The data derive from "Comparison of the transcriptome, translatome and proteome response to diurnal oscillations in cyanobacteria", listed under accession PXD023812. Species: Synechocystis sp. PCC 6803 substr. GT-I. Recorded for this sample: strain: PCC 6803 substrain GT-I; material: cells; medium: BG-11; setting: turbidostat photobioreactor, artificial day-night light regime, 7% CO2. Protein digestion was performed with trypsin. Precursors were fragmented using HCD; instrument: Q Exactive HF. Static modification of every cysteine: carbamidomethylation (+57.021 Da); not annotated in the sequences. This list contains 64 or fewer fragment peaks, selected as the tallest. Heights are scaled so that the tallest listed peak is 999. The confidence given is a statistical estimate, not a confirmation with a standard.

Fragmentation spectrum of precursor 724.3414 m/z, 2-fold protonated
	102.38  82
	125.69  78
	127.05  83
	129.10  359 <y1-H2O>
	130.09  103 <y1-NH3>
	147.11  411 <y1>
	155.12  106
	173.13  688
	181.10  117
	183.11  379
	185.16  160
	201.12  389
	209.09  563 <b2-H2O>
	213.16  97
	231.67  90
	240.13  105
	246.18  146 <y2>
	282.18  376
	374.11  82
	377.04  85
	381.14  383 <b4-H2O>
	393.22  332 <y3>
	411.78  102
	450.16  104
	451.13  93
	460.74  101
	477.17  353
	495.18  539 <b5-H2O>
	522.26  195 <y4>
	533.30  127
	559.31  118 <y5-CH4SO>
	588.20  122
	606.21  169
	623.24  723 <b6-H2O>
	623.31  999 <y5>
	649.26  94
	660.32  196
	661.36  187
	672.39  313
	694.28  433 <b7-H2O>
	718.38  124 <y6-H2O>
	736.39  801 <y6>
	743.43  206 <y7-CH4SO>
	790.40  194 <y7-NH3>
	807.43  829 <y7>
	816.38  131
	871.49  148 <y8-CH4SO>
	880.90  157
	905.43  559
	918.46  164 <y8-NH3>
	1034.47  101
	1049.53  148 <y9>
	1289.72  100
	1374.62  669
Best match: EPGDNQALTEM(+15.99)VK
Reliability: 99%
Elemental formula: C59H98N16O24S
Calculated monoisotopic mass: 1446.6661 Da
Precursor mass error: +1.5 ppm
Intensity explained: 55%
Bond coverage: 8 of 12
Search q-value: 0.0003
Protein: Slr1103 protein (slr1103, P72747)
Protein positions: 362-374
Protein's organism: Synechocystis sp.